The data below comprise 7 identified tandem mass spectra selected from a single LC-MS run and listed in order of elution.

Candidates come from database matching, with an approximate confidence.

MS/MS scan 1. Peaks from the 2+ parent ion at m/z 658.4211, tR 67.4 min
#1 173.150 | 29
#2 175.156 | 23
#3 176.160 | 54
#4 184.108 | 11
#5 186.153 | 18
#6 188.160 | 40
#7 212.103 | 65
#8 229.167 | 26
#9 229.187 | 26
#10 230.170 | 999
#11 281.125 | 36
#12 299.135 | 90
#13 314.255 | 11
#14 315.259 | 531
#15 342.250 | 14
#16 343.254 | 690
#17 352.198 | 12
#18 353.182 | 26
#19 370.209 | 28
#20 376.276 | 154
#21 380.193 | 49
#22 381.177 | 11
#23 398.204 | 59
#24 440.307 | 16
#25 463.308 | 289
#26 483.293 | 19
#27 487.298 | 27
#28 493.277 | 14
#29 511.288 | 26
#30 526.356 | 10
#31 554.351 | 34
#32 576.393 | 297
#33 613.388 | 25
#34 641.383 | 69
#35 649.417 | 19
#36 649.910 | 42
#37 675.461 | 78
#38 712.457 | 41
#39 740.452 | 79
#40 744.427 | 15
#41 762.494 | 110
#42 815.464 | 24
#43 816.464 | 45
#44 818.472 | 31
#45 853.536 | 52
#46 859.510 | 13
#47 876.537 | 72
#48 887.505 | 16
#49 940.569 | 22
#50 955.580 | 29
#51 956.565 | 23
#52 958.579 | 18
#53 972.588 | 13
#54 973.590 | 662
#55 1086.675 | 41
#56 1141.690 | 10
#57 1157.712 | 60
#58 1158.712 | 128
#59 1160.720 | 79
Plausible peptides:
- [TMT6plex]-LPNSVLSK[TMT6plex] 99%
Formula: C54[13C]8H108N12[15N]2O16
Error: -0.0 ppm
Intensity explained: 84%
Bonds covered: 7 of 7
Order not shown by the fragments: none
Assigned peaks: 376.28: y(1) | 463.31: y(2) | 576.39: y(3) | 675.46: y(4) | 762.49: y(5) | 876.54: y(6) | 973.59: y(7) | 487.30: y(7)²⁺ | 343.25: b(1) | 440.31: b(2) | 554.35: b(3) | 641.38: b(4) | 740.45: b(5) | 853.54: b(6) | 940.57: b(7) | 859.51: y(6)-NH3 | 955.58: y(7)-H2O | 956.57: y(7)-NH3 | 315.26: a(1) | 526.36: a(3) | 613.39: a(4) | 712.46: a(5) | 649.42: parent-H2O²⁺ | 649.91: parent-NH3²⁺ | 184.11: PN-CO internal | 212.10: PN internal | 281.13: PNS-H2O internal | 299.14: PNS internal | 398.20: PNSV internal | 511.29: PNSVL internal | 230.17: cleaved tag

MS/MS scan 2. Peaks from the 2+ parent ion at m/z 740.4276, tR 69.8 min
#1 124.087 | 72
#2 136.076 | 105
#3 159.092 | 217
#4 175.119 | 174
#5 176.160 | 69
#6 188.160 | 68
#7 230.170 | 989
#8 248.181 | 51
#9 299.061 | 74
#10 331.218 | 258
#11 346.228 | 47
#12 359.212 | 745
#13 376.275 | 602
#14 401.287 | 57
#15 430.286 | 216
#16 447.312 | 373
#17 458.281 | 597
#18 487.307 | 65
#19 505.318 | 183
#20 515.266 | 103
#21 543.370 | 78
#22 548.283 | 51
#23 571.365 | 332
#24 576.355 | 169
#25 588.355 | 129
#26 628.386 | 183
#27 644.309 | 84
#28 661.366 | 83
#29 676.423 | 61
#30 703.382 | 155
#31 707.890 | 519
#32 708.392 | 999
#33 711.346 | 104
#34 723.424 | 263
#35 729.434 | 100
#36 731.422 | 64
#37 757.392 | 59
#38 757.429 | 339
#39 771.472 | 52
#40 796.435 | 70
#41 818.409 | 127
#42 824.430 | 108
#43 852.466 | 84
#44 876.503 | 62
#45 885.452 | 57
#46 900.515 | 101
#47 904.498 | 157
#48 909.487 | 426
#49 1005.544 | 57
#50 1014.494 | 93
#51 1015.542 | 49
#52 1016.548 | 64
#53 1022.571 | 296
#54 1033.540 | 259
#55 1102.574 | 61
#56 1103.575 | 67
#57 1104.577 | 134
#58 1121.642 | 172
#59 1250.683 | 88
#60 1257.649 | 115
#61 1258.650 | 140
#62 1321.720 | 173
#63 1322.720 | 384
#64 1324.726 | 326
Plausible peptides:
- [TMT6plex]-EVLGEFEAK[TMT6plex] 99%
Formula: C62[13C]8H112N12[15N]2O20
Error: +1.4 ppm
Intensity explained: 55%
Bonds covered: 8 of 8
Order not shown by the fragments: none
Assigned peaks: 376.28: y(1) | 447.31: y(2) | 576.36: y(3) | 723.42: y(4) | 852.47: y(5) | 909.49: y(6) | 1022.57: y(7) | 1121.64: y(8) | 359.21: b(1) | 458.28: b(2) | 571.37: b(3) | 628.39: b(4) | 757.43: b(5) | 904.50: b(6) | 1033.54: b(7) | 1104.58: b(8) | 1005.54: y(7)-NH3 | 331.22: a(1) | 430.29: a(2) | 543.37: a(3) | 729.43: a(5) | 876.50: a(6) | 731.42: parent-H2O²⁺ | 230.17: cleaved tag
Probably mixed in: [TMT6plex]-M[Oxidation]SDELQEIIR, charge 2, m/z 739.89; its peaks: 175.12: y(1) | 401.29: y(3) | 771.47: y(6) | 900.52: y(7) | 1015.54: y(8) | 1102.57: y(9)

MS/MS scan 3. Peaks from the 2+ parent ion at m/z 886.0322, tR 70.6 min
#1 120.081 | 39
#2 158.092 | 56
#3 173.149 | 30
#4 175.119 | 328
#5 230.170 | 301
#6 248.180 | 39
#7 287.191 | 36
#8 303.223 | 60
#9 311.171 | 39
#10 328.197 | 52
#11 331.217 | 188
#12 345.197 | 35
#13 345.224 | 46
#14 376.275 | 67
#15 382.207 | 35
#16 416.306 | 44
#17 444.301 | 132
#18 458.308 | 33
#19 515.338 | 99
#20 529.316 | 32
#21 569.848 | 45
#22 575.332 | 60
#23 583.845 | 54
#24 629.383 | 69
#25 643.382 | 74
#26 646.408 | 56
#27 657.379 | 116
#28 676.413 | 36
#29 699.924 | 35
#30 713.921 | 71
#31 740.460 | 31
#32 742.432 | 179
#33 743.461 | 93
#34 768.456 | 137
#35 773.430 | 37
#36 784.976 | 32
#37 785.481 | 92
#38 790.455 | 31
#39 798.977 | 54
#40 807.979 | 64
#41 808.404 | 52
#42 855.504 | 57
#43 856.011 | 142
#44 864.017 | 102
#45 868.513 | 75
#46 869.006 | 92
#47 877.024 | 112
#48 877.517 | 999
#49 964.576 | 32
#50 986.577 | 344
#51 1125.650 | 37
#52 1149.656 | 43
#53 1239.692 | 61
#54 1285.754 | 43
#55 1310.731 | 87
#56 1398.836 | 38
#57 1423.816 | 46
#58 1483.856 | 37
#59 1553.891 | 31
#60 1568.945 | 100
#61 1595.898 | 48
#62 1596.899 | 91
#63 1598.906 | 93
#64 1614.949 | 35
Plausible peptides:
- [TMT6plex]-TIANRPVNAFLGIR 99%
Formula: C77[13C]4H136N23[15N]O20
Error: +1.8 ppm
Intensity explained: 71%
Bonds covered: 12 of 13
Order not shown by the fragments: P6-V7
Assigned peaks: 175.12: y(1) | 345.22: y(3) | 458.31: y(4) | 676.41: y(6) | 790.46: y(7) | 986.58: y(9) | 331.22: b(1) | 444.30: b(2) | 515.34: b(3) | 629.38: b(4) | 785.48: b(5) | 583.85: b(9)²⁺ | 657.38: b(10)²⁺ | 713.92: b(11)²⁺ | 1483.86: b(12) | 742.43: b(12)²⁺ | 798.98: b(13)²⁺ | 158.09: y(1)-NH3 | 328.20: y(3)-NH3 | 773.43: y(7)-NH3 | 1125.65: y(10)-NH3 | 1239.69: y(11)-NH3 | 1310.73: y(12)-NH3 | 1423.82: y(13)-NH3 | 768.46: b(5)-NH3 | 964.58: b(7)-NH3 | 1149.66: b(9)-NH3 | 575.33: b(9)-NH3²⁺ | 303.22: a(1) | 416.31: a(2) | 877.02: parent-H2O²⁺ | 877.52: parent-NH3²⁺ | 311.17: PVN internal | 382.21: PVNA internal | 120.08: imm(F) | 230.17: cleaved tag

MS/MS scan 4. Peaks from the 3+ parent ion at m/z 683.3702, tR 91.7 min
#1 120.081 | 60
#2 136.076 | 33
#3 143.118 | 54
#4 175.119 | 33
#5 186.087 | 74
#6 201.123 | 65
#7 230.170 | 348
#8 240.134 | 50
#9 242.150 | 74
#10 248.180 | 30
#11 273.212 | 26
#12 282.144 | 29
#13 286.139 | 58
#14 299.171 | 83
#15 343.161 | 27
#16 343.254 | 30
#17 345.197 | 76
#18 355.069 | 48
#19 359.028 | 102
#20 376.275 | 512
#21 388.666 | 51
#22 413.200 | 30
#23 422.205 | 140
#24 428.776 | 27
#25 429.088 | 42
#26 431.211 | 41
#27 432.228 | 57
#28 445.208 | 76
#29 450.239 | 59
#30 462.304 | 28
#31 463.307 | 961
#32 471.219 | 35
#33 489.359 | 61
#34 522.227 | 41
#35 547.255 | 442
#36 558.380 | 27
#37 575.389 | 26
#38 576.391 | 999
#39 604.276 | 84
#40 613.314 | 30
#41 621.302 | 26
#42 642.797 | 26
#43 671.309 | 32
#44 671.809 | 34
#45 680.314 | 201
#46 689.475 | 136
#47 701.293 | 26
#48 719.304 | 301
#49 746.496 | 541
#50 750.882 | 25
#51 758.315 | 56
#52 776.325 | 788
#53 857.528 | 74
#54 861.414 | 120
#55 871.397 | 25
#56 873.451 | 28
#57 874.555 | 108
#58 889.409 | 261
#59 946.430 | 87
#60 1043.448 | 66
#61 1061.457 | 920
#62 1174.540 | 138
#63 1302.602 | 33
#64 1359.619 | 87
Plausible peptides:
- [TMT6plex]-DSDGDGIGDLQGIISK[TMT6plex] 99%
Formula: C81[13C]8H148N20[15N]2O32
Error: +2.4 ppm
Intensity explained: 83%
Bonds covered: 15 of 15
Order not shown by the fragments: none
Assigned peaks: 376.28: y(1) | 463.31: y(2) | 576.39: y(3) | 689.48: y(4) | 746.50: y(5) | 874.56: y(6) | 345.20: b(1) | 432.23: b(2) | 547.26: b(3) | 604.28: b(4) | 719.30: b(5) | 776.33: b(6) | 889.41: b(7) | 946.43: b(8) | 1061.46: b(9) | 1174.54: b(10) | 1302.60: b(11) | 1359.62: b(12) | 558.38: y(3)-H2O | 857.53: y(6)-NH3 | 428.78: y(6)-H2O²⁺ | 701.29: b(5)-H2O | 758.32: b(6)-H2O | 871.40: b(7)-H2O | 1043.45: b(9)-H2O | 861.41: a(7) | 186.09: QG internal | 201.12: IS internal | 242.15: LQ internal | 286.14: DGI internal | 299.17: LQG internal | 343.16: GDGI internal | 230.17: cleaved tag

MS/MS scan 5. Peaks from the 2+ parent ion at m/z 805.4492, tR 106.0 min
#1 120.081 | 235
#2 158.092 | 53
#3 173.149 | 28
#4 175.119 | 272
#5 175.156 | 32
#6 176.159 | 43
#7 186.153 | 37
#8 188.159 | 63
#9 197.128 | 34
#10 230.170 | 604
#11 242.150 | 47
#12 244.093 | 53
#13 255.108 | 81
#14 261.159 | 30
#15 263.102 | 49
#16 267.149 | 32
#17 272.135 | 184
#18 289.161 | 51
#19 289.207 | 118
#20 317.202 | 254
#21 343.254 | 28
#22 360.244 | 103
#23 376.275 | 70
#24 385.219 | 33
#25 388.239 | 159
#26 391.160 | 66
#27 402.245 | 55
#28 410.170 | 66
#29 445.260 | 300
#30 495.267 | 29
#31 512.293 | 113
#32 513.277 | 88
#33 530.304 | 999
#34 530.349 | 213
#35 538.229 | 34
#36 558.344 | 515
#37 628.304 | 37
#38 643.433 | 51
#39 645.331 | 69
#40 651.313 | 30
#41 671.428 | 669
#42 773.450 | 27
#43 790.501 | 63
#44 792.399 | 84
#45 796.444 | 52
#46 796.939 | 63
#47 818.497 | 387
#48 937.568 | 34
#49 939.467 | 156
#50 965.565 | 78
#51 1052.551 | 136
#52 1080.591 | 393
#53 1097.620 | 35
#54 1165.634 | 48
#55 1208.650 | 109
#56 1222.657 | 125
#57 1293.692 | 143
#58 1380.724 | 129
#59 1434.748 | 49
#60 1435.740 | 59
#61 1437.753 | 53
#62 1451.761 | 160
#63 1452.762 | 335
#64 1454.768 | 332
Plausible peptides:
- [TMT6plex]-SAGLLFFDQINR 99%
Formula: C71[13C]4H117N18[15N]O20
Error: +0.7 ppm
Intensity explained: 81%
Bonds covered: 11 of 11
Order not shown by the fragments: none
Assigned peaks: 175.12: y(1) | 289.16: y(2) | 402.25: y(3) | 530.30: y(4) | 645.33: y(5) | 792.40: y(6) | 939.47: y(7) | 1052.55: y(8) | 1165.63: y(9) | 1222.66: y(10) | 1293.69: y(11) | 317.20: b(1) | 388.24: b(2) | 445.26: b(3) | 558.34: b(4) | 671.43: b(5) | 818.50: b(6) | 965.57: b(7) | 1080.59: b(8) | 1208.65: b(9) | 158.09: y(1)-NH3 | 272.14: y(2)-NH3 | 385.22: y(3)-NH3 | 512.29: y(4)-H2O | 513.28: y(4)-NH3 | 628.30: y(5)-NH3 | 289.21: a(1) | 360.24: a(2) | 530.35: a(4) | 643.43: a(5) | 790.50: a(6) | 937.57: a(7) | 796.44: parent-H2O²⁺ | 796.94: parent-NH3²⁺ | 242.15: QI internal | 244.09: DQ internal | 261.16: LF internal | 263.10: FD internal | 391.16: FDQ internal | 410.17: FFD internal | 538.23: FFDQ internal | 120.08: imm(F) | 230.17: cleaved tag

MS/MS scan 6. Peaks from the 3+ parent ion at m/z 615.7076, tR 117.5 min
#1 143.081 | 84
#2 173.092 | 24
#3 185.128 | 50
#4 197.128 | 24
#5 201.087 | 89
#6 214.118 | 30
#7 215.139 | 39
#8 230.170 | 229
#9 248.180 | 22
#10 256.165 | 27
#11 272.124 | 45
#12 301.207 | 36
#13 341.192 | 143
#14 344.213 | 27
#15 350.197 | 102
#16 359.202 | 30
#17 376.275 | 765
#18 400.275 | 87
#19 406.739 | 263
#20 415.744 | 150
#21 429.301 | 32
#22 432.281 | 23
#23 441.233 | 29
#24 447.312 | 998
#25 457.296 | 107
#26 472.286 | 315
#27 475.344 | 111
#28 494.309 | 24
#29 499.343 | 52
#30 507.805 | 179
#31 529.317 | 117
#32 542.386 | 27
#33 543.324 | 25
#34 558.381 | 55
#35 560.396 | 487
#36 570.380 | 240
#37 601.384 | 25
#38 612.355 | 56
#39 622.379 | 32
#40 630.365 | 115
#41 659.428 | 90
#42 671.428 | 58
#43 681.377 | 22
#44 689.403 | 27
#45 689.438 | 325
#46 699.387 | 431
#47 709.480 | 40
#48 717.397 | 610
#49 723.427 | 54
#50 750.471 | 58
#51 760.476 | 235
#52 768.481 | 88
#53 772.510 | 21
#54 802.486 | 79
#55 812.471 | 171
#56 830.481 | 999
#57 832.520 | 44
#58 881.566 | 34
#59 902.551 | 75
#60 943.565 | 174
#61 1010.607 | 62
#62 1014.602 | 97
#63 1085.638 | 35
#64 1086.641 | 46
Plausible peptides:
- [TMT6plex]-AVETSLLAAAELAK[TMT6plex] 99%
Formula: C77[13C]8H147N17[15N]2O25
Error: -0.8 ppm
Intensity explained: 73%
Bonds covered: 13 of 13
Order not shown by the fragments: none
Assigned peaks: 376.28: y(1) | 447.31: y(2) | 560.40: y(3) | 689.44: y(4) | 760.48: y(5) | 902.55: y(7) | 723.43: y(12)²⁺ | 301.21: b(1) | 400.28: b(2) | 529.32: b(3) | 630.37: b(4) | 717.40: b(5) | 830.48: b(6) | 943.57: b(7) | 1014.60: b(8) | 1085.64: b(9) | 429.30: y(2)-H2O | 542.39: y(3)-H2O | 671.43: y(4)-H2O | 612.36: b(4)-H2O | 699.39: b(5)-H2O | 812.47: b(6)-H2O | 689.40: a(5) | 802.49: a(6) | 143.08: AA internal | 173.09: AE-CO internal | 185.13: LA internal | 201.09: AE internal | 214.12: AAA internal | 256.17: LAA internal | 272.12: AAE internal | 230.17: cleaved tag | 1086.64: b(9) isotope
Probably mixed in: [TMT6plex]-NLIPTIEITM[Oxidation]VK[TMT6plex], charge 3, m/z 616.04; its peaks: 457.30: b(2) | 475.34: y(2) | 570.38: b(3) | 622.38: y(3) | 768.48: b(5) | 881.57: b(6) | 1010.61: b(7)

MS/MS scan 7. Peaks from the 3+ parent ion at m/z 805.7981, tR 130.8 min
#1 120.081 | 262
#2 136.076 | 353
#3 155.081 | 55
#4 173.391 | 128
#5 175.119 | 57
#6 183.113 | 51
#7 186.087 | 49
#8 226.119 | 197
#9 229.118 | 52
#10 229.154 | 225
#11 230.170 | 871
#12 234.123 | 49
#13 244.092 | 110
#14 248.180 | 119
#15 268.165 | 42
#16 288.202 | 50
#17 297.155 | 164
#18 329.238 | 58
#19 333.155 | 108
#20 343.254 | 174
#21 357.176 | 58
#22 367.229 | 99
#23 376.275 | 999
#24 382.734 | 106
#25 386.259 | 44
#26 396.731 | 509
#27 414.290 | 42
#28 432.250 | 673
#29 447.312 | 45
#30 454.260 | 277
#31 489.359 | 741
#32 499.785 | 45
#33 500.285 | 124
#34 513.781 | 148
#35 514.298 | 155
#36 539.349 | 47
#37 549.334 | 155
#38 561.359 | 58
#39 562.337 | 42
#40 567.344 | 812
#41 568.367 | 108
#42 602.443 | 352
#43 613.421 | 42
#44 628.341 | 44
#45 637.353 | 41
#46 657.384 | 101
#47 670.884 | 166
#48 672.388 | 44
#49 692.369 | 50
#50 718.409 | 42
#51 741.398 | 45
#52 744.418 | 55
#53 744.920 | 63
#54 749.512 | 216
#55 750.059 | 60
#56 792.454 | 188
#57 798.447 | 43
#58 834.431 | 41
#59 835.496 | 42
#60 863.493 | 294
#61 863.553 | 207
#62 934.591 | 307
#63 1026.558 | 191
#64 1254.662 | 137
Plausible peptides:
- [TMT6plex]-HSLPQAYLDQVANFIIK[TMT6plex] 99%
Formula: C107[13C]8H181N25[15N]2O29
Error: -0.1 ppm
Intensity explained: 77%
Bonds covered: 13 of 16
Order not shown by the fragments: P4-Q5, L8-D9, Q10-V11
Assigned peaks: 376.28: y(1) | 489.36: y(2) | 602.44: y(3) | 749.51: y(4) | 863.55: y(5) | 934.59: y(6) | 367.23: b(1) | 454.26: b(2) | 567.34: b(3) | 792.45: b(5) | 396.73: b(5)²⁺ | 863.49: b(6) | 432.25: b(6)²⁺ | 1026.56: b(7) | 513.78: b(7)²⁺ | 1254.66: b(9) | 741.40: b(11)²⁺ | 549.33: b(3)-H2O | 539.35: a(3) | 835.50: a(6) | 186.09: AN internal | 226.12: PQ internal | 229.12: LD internal | 244.09: DQ internal | 297.16: PQA internal | 333.16: ANF internal | 357.18: LDQ internal | 120.08: imm(F) | 136.08: imm(Y) | 230.17: cleaved tag

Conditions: The sample was prepared from Drosophila melanogaster. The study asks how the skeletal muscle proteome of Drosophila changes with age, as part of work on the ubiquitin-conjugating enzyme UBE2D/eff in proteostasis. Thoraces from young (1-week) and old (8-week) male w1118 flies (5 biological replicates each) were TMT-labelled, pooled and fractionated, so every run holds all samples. Recorded for this sample: run type: fraction series; strain: w1118; material: thorax (skeletal muscle), male; mixed conditions: age 1 week and 8 weeks; fraction: 10. Cleavage enzyme: trypsin. Which instrument and fragmentation? Orbitrap Fusion and HCD.